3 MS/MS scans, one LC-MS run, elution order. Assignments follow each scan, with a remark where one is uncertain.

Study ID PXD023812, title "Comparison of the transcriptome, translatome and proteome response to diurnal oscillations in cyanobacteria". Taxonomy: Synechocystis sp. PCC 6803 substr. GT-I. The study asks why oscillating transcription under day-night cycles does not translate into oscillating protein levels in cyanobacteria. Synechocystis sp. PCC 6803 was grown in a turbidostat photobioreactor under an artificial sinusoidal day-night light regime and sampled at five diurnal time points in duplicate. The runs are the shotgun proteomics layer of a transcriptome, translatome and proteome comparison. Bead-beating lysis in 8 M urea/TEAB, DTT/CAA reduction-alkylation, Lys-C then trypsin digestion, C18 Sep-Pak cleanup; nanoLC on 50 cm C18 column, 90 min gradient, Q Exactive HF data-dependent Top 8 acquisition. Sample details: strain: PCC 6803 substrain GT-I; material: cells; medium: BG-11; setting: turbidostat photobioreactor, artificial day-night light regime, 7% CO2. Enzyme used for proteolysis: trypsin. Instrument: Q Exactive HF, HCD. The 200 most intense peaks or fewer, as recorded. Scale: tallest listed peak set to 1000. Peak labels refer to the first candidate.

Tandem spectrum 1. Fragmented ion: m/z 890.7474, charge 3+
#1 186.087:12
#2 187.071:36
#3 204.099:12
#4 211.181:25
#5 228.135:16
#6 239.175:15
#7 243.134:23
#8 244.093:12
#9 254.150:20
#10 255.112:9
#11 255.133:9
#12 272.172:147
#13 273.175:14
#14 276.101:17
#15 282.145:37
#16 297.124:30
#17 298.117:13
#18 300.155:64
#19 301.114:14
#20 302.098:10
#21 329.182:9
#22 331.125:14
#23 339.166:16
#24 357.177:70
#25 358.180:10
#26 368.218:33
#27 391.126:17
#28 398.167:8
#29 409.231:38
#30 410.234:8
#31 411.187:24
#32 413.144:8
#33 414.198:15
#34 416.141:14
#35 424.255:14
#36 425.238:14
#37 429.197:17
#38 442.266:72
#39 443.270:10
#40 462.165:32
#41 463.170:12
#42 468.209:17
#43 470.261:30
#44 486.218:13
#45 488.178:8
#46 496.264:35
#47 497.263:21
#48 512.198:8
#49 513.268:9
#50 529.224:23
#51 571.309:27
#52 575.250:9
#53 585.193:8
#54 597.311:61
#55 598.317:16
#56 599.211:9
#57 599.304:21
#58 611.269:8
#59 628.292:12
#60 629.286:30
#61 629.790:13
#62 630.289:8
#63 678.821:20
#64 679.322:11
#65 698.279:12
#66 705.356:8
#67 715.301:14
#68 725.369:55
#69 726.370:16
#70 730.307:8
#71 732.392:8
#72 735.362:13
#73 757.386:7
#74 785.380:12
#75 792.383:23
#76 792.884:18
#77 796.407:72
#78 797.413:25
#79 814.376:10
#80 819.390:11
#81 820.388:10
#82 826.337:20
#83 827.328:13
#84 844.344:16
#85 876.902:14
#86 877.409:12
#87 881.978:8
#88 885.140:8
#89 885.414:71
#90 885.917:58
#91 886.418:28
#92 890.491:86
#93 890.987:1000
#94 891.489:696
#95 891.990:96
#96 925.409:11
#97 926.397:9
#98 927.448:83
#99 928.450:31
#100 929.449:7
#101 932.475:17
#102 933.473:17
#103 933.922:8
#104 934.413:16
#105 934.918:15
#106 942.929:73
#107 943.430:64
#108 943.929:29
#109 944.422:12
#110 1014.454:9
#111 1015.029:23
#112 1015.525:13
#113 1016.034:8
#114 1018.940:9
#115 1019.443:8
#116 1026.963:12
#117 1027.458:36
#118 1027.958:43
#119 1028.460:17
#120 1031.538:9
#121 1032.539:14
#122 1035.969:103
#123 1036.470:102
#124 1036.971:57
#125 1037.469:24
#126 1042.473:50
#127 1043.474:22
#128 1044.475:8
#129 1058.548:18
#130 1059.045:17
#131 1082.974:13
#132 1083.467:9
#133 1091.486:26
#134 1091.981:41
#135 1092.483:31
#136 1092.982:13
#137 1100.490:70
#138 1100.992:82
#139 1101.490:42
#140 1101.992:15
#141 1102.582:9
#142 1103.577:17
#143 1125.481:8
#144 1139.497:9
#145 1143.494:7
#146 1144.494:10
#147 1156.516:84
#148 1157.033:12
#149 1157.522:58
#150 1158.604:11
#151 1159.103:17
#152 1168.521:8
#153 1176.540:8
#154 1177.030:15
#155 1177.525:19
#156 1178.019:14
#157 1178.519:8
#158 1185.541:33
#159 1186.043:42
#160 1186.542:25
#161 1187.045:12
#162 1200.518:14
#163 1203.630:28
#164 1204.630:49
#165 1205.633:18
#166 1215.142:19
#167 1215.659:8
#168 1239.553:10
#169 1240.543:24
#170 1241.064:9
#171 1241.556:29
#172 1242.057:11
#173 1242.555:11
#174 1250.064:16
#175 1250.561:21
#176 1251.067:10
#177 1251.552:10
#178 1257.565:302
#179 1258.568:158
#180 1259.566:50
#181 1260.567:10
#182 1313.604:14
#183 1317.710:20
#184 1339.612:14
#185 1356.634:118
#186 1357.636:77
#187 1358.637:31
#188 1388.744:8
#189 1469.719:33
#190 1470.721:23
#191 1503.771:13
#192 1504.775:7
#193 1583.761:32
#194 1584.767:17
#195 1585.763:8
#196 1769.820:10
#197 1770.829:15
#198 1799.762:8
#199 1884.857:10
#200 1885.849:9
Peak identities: 187.071 internal EG; 228.135 internal NL; 243.134 internal IE; 244.093 internal EN; 272.172 y2; 273.175 y2 iso1; 282.145 b3-H2O; 300.155 b3; 301.114 internal GEN; 302.098 internal DGE; 329.182 a4; 331.125 internal TND; 339.166 b4-H2O; 357.177 b4; 358.180 b4 iso1; 409.231 y3; 410.234 y3 iso1; 414.198 internal GENL; 416.141 internal DGEN; 429.197 internal EGLE; 442.266 a5; 443.270 a5 iso1; 462.165 internal TNDM; 463.170 internal TNDM iso1; 470.261 b5; 488.178 internal EWDG; 496.264 y4; 497.263 y4 iso1; 571.309 a6; 597.311 y5; 598.317 y5 iso1; 599.304 b6; 629.286 y11²⁺; 629.790 y11²⁺ iso1; 630.289 y11²⁺ iso2; 678.821 y12²⁺; 679.322 y12²⁺ iso1; 725.369 y6; 726.370 y6 iso1; 735.362 y13²⁺; 757.386 a7; 785.380 b7; 792.383 y14²⁺; 792.884 y14²⁺ iso1; 796.407 y7; 797.413 y7 iso1; 876.902 y16-NH3²⁺; 877.409 y16-NH3²⁺ iso1; 885.414 y16²⁺; 885.917 y16²⁺ iso1; 886.418 y16²⁺ iso2; 927.448 y8; 928.450 y8 iso1; 929.449 y8 iso2; 933.922 y17-H2O²⁺; 934.413 y17-NH3²⁺; 934.918 y17-NH3²⁺ iso1; 942.929 y17²⁺; 943.430 y17²⁺ iso1; 943.929 y17²⁺ iso2; 1026.963 y18-H2O²⁺; 1027.458 y18-NH3²⁺; 1027.958 y18-NH3²⁺ iso1; 1028.460 y18-NH3²⁺ iso2; 1035.969 y18²⁺; 1036.470 y18²⁺ iso1; 1036.971 y18²⁺ iso2; 1037.469 y18²⁺ iso3; 1042.473 y9; 1043.474 y9 iso1; 1044.475 y9 iso2; 1091.486 y19-H2O²⁺; 1091.981 y19-NH3²⁺; 1092.483 y19-NH3²⁺ iso1; 1092.982 y19-NH3²⁺ iso2; 1100.490 y19²⁺; 1100.992 y19²⁺ iso1; 1101.490 y19²⁺ iso2; 1101.992 y19²⁺ iso3; 1139.497 y10-NH3; 1156.516 y10; 1157.033 y20²⁺; 1157.522 y10 iso1; 1176.540 y21-H2O²⁺; 1177.030 y21-NH3²⁺; 1177.525 y21-NH3²⁺ iso1; 1178.019 y21-NH3²⁺ iso2; 1178.519 y21-NH3²⁺ iso3; 1185.541 y21²⁺; 1186.043 y21²⁺ iso1; 1186.542 y21²⁺ iso2; 1187.045 y21²⁺ iso3; 1200.518 b11; 1239.553 y11-H2O; 1240.543 y11-NH3; 1241.064 y22-H2O²⁺; 1241.556 y22-NH3²⁺; 1242.057 y22-NH3²⁺ iso1; 1242.555 y22-NH3²⁺ iso2; 1250.064 y22²⁺; 1250.561 y22²⁺ iso1; 1251.067 y22²⁺ iso2; 1257.565 y11; 1258.568 y11 iso1; 1259.566 y11 iso2; 1260.567 y11 iso3; 1313.604 b12; 1339.612 y12-NH3; 1356.634 y12; 1357.636 y12 iso1; 1358.637 y12 iso2; 1469.719 y13; 1470.721 y13 iso1; 1583.761 y14; 1584.767 y14 iso1; 1585.763 y14 iso2; 1769.820 y16; 1770.829 y16 iso1; 1884.857 y17; 1885.849 y17 iso1
Peptide: GIEGLEWDGENLVTNDMAQTSHPR via the M+1 peak - very high

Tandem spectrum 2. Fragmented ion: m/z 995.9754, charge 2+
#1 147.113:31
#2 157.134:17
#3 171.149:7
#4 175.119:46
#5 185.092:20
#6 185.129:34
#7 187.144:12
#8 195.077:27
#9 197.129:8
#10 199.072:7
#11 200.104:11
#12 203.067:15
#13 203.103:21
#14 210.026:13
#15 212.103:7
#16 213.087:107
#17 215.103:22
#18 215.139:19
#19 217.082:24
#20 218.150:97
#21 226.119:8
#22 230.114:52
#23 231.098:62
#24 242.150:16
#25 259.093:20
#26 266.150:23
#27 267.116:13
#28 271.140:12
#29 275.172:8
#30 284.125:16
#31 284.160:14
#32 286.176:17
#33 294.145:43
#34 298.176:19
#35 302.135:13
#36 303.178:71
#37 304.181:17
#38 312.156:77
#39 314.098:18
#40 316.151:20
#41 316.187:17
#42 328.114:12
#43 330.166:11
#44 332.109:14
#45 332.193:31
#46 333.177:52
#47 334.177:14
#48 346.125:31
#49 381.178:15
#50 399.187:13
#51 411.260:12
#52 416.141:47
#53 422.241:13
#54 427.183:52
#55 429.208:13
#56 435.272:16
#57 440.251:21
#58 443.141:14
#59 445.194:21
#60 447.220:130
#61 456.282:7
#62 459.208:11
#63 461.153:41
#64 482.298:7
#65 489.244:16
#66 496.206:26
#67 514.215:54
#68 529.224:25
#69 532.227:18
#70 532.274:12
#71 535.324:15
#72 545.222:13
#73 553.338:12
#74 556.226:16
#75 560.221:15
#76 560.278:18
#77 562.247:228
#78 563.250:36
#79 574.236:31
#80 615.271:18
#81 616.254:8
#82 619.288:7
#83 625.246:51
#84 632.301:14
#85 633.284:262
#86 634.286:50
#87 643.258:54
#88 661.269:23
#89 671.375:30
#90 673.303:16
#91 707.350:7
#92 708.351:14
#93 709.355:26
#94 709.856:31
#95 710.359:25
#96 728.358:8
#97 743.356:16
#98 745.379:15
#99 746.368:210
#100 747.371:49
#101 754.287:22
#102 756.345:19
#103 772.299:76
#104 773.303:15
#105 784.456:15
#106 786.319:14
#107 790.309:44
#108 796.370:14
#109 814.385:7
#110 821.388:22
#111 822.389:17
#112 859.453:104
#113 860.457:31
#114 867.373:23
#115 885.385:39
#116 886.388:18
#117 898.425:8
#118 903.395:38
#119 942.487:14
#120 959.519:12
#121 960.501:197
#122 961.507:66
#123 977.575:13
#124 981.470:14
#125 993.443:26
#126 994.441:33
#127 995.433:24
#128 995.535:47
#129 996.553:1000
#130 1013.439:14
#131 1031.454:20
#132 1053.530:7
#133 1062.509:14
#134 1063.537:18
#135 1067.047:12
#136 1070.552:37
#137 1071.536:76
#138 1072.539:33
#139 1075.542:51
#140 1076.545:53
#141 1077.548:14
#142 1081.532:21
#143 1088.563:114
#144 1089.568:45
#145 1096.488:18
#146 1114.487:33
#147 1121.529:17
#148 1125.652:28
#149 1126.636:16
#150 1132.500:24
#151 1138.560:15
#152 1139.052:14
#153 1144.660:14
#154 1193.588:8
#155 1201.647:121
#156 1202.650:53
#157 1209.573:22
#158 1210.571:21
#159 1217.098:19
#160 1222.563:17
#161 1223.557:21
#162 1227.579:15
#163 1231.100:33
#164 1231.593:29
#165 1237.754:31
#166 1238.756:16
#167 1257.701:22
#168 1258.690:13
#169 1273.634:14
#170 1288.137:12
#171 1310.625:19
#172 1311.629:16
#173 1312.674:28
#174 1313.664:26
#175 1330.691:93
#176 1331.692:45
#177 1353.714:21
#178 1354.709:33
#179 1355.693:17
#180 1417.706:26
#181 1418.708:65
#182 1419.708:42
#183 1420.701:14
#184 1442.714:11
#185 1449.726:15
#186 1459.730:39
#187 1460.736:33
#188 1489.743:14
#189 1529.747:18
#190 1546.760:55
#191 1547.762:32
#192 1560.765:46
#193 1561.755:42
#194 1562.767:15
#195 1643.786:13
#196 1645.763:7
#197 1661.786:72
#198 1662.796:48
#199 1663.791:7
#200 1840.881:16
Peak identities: 147.113 y1; 157.134 internal LA-CO; 185.129 internal LA; 187.144 internal TL-CO; 197.129 internal TL-H2O; 199.072 internal SE-H2O; 203.067 internal DS; 203.103 a2; 212.103 internal QT-H2O; 213.087 b2-H2O; 215.103 internal VD; 215.139 internal TL; 217.082 internal SE; 218.150 y2; 230.114 internal QT; 231.098 b2; 242.150 internal LQ; 259.093 internal EE; 284.125 internal VDS-H2O; 302.135 internal VDS; 312.156 b3-H2O; 314.098 internal DSE-H2O; 316.151 y3-NH3; 328.114 internal SEE-H2O; 330.166 b3; 332.109 internal DSE; 333.177 y3; 334.177 y3 iso1; 346.125 internal SEE; 416.141 internal AN[+0.9840]NN[+0.9840]; 427.183 b4-H2O; 429.208 y4-H2O; 445.194 b4; 447.220 y4; 456.282 internal LQTL; 459.208 internal SEEL; 461.153 internal DSEE; 514.215 b5-H2O; 532.227 b5; 545.222 y5-NH3; 562.247 y5; 563.250 y5 iso1; 616.254 y6-NH3; 633.284 y6; 634.286 y6 iso1; 643.258 b6-H2O; 661.269 b6; 746.368 y7; 747.371 y7 iso1; 772.299 b7-H2O; 773.303 b7-H2O iso1; 790.309 b7; 859.453 y8; 860.457 y8 iso1; 885.385 b8-H2O; 886.388 b8-H2O iso1; 903.395 b8; 942.487 y9-H2O; 960.501 y9; 961.507 y9 iso1; 1013.439 b9-H2O; 1031.454 b9; 1070.552 y10-H2O; 1071.536 y10-NH3; 1072.539 y10-NH3 iso1; 1088.563 y10; 1089.568 y10 iso1; 1114.487 b10-H2O; 1132.500 b10; 1201.647 y11; 1202.650 y11 iso1; 1227.579 b11-H2O; 1312.674 y12-H2O; 1330.691 y12; 1331.692 y12 iso1; 1442.714 y13-NH3; 1459.730 y13; 1460.736 y13 iso1; 1529.747 y14-NH3; 1546.760 y14; 1547.762 y14 iso1; 1643.786 y15-H2O; 1661.786 y15; 1662.796 y15 iso1; 1663.791 y15 iso2
Peptide: ETVDSEELQTLLAN[+0.9840]NN[+0.9840]AK - high; or ETVDSEELQTLLAN[+0.9840]N[+0.9840]NAK - very low
Positional isomers that this scan does not fully resolve.

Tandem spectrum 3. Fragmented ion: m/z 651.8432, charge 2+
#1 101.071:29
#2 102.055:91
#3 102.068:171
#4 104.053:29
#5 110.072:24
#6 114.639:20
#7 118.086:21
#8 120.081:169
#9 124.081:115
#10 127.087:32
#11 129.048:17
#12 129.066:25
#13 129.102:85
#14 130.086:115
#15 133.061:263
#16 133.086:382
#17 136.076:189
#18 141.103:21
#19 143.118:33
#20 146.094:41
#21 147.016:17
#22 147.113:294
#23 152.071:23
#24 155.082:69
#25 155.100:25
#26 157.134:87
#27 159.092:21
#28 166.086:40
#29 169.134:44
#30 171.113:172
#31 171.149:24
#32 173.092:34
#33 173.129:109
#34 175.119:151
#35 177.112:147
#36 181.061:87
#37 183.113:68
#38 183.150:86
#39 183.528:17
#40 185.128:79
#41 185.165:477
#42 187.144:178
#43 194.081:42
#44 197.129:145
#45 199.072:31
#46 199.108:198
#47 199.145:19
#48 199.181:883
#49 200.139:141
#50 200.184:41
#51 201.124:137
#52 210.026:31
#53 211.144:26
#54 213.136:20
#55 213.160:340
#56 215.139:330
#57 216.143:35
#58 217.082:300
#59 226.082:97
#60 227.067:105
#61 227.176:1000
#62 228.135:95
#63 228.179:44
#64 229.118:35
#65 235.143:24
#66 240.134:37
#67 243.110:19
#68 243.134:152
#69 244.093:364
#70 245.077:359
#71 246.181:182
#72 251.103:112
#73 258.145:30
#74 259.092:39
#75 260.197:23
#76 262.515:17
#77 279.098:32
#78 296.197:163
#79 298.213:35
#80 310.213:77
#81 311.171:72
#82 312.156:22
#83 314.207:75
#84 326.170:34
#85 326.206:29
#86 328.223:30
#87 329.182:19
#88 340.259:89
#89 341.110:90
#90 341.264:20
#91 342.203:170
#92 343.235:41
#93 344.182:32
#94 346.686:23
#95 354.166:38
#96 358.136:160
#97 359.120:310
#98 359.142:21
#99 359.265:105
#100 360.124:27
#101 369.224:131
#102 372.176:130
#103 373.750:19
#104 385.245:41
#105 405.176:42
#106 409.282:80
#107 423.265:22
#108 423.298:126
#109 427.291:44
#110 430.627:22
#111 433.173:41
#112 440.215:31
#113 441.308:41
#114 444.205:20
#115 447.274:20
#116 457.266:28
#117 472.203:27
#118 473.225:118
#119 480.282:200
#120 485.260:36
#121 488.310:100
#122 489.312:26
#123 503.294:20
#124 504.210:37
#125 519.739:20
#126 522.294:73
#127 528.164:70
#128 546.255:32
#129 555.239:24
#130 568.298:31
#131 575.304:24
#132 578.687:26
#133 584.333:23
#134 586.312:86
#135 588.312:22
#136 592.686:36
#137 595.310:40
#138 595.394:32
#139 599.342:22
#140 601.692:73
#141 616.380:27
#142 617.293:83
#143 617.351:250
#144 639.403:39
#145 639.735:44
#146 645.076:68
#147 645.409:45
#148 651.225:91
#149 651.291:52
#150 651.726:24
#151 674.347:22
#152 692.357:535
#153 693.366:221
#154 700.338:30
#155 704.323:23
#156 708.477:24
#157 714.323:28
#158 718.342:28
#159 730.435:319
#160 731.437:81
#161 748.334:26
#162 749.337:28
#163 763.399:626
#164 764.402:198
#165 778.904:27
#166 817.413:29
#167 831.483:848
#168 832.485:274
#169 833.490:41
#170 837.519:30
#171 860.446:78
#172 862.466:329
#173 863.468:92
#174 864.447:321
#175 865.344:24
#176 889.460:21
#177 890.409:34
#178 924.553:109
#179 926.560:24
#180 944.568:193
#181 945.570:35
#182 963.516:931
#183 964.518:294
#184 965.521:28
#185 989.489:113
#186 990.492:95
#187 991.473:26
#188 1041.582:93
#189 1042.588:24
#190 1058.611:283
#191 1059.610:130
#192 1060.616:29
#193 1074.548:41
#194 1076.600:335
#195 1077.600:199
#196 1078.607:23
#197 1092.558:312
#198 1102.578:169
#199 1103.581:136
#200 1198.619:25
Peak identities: 102.055 Imm-E; 129.102 y1-H2O; 130.086 y1-NH3; 147.113 y1; 217.082 a2; 227.067 b2-H2O; 245.077 b2; 246.181 y2; 310.213 internal LTI-H2O; 311.171 internal NLT-H2O; 326.170 internal TIE-H2O; 328.223 internal LTI; 329.182 internal NLT; 341.110 b3-H2O; 342.203 internal ELV; 344.182 internal TIE; 354.166 internal IEE-H2O; 359.120 b3; 359.265 y3; 360.124 b3 iso1; 372.176 internal IEE; 457.266 internal LTIE; 472.203 b4; 473.225 internal TIEE; 485.260 internal IEEL; 488.310 y4; 489.312 y4 iso1; 555.239 b5-H2O; 599.342 y5-H2O; 617.351 y5; 730.435 y6; 731.437 y6 iso1; 831.483 y7; 832.485 y7 iso1; 833.490 y7 iso2; 926.560 y8-H2O; 944.568 y8; 945.570 y8 iso1; 1041.582 y9-NH3; 1042.588 y9-NH3 iso1; 1058.611 y9; 1059.610 y9 iso1; 1060.616 y9 iso2
Peptide: DQ[+0.9840]NLTIEELVK - low; or DQN[+0.9840]LTIEELVK - low
Positional isomers that this scan does not fully resolve.